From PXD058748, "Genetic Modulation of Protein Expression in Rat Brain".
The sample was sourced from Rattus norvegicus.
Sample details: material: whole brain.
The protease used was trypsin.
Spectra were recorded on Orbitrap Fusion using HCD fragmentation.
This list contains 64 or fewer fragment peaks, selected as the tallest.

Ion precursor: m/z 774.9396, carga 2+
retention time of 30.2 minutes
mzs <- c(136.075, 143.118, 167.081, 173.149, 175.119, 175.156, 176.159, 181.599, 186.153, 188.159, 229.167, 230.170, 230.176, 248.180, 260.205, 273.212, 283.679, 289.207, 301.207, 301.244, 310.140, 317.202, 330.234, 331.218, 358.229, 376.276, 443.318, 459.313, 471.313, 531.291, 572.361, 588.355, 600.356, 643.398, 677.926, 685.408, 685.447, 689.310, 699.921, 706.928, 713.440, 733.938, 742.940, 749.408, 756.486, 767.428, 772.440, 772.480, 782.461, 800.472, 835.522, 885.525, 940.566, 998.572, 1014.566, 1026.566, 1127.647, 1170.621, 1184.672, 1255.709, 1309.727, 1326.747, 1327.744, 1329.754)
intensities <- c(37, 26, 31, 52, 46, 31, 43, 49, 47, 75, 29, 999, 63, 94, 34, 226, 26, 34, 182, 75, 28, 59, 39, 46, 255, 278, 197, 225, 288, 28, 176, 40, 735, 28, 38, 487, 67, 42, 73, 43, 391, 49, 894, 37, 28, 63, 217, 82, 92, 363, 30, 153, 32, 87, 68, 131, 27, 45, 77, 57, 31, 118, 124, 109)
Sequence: [TMT6plex]-AGLELSPEM[Oxidation]K[TMT6plex] [almost certain]
Modified residues: a TMT 6/10/11-plex tag on the N-terminus, oxidation on M9 and a TMT 6/10/11-plex tag on K10; Monoisotopic mass: 1547.8635 Da; Intensity explained: 79%; Cleavages seen: 8 of 9; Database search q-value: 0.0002; Protein match: Calbindin (Calb1, P07171); Location: 50-59; Precursor neutral mass: 1547.865 Da
Peak assignments: 230.17 = cleaved tag, 742.94 = precursor-CH4SO²⁺, 600.36 = b4, 685.41 = y4-CH4SO, 713.44 = b5, 800.47 = b6, 471.31 = b3, 376.28 = y1, 358.23 = b2, 273.21 = a1, 459.31 = y2-CH4SO, 772.44 = y5-CH4SO, 443.32 = a3, 301.21 = b1, 572.36 = a4, 885.53 = y6-CH4SO, 1026.57 = b8, 782.46 = b6-H2O, 998.57 = a8, 772.48 = a6, 1184.67 = y9-CH4SO, 1014.57 = y7-CH4SO, 685.45 = a5, 588.36 = y3-CH4SO, 330.23 = a2, 749.41 = y4, 1127.65 = y8-CH4SO